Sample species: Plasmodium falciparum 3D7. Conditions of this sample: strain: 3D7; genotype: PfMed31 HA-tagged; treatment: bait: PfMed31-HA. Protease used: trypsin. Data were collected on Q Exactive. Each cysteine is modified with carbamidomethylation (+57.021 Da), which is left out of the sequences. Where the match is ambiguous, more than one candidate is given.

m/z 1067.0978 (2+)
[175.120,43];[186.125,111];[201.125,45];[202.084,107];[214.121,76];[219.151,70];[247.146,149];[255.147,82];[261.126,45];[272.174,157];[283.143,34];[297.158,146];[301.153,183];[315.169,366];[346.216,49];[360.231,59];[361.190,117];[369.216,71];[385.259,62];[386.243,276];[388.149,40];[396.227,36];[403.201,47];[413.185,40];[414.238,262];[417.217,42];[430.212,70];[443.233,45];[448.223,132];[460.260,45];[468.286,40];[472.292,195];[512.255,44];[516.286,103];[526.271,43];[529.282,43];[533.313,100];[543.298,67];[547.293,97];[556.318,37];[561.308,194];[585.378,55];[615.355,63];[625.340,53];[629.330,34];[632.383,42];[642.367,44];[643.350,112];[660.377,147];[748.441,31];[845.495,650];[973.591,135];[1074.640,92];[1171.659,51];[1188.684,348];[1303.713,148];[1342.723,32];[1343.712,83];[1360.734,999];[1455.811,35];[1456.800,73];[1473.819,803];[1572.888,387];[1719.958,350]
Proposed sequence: LSNVFVIGDNTKPYISLPR, probability 90%
Modifications: none
Precursor mass error: +8.5 ppm
Matched intensity: 90%
Protein's organism: Plasmodium falciparum
Observed mass: 2132.181 Da
Order taken from the database: L1-S2
Assignments: y1 (175.120), y2 (272.174), y3 (385.259), y4 (472.292), y5 (585.378), y6 (748.441), y7 (845.495), y8 (973.591), y9 (1074.640), y10 (1188.684), y11 (1303.713), y12 (1360.734), y13 (1473.819), y14 (1572.888), y15 (1719.958), b2 (201.125), b3 (315.169), b4 (414.238), b5 (561.308), b6 (660.377), y2-NH3 (255.147), y10-NH3 (1171.659), y12-H2O (1342.723), y12-NH3 (1343.712), y13-H2O (1455.811), y13-NH3 (1456.800), b3-H2O (297.158), b4-H2O (396.227), b5-H2O (543.298), b6-H2O (642.367), b6-NH3 (643.350), a4 (386.243), a5 (533.313), a6 (632.383), int. NV-CO (186.125), int. SN (202.084), int. NV (214.121), int. VF-CO (219.151), int. VF (247.146), int. PY (261.126), int. SNV-H2O (283.143), int. SNV (301.153), int. VFV (346.216), int. FVI (360.231), int. NVF (361.190), int. GDNT (388.149), int. SNVF (448.223), int. NVFV (460.260)